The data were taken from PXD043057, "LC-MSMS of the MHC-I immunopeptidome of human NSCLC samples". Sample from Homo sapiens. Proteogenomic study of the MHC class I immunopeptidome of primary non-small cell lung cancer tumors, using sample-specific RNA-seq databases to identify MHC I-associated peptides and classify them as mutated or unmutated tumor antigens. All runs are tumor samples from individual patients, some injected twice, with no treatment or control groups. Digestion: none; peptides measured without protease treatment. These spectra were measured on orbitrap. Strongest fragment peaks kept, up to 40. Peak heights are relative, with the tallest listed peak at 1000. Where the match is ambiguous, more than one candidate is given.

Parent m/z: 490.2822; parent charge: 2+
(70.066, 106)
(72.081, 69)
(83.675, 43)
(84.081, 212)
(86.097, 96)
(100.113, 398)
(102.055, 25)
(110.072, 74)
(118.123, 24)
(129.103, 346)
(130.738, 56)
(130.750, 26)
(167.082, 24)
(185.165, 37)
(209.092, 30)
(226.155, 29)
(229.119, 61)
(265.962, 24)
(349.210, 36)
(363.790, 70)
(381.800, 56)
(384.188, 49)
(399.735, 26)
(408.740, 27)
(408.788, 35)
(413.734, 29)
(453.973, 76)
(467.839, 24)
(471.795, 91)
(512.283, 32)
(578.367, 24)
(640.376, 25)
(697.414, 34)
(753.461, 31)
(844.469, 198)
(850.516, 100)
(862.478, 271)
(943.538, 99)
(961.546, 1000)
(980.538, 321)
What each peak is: 70.07 immonium P; 72.08 immonium V; 84.08 immonium K-NH3; 86.10 immonium L/I; 102.06 a1; 110.07 immonium H; 209.09 b2-H2O; 229.12 y2-H2O; 384.19 y3; 512.28 y4; 578.37 b5-H2O; 640.38 y5; 753.46 y6; 844.47 b7-H2O; 850.52 y7; 862.48 b7
First choice: EPIKKHEV
Certainty: 0.99
Mods: none | Chemical formula: C44H74N12O13 | Mass error: +0.0 ppm | Backbone bonds with an ion: 6 of 7 | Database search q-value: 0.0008 | Protein: Prosaposin (PSAP, P07602) | Organism: Homo sapiens | Measured neutral mass: 978.550 Da | Residues whose order the peaks leave open: H6-E7